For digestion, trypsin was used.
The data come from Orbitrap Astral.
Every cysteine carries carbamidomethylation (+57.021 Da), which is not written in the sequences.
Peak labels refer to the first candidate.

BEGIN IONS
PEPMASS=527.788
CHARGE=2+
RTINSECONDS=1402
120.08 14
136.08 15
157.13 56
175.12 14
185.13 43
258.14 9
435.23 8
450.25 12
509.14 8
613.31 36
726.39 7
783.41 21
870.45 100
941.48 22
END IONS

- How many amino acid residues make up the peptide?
  Residue count: 9.

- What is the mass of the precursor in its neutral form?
  (m/z − 1.00728) × 2 = 1053.561 Da.

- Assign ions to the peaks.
  175.12: y1 +R, 450.25: y3 +QF, 613.31: y4 +Y, 726.39: y5 +L, 783.41: y6 +G, 870.45: y7 +S, 941.48: y8 +A, 185.13: b2 +LA, 157.13: a2, 258.14: int(SGL), 120.08: immonium F, 136.08: immonium Y

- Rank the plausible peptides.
  LASGLYQFR
ID confidence: confident
Other contenders: none

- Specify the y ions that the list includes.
  y1, y3, y4, y5, y6, y7 and y8.

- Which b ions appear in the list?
  b2.

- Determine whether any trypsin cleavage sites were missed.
  Zero.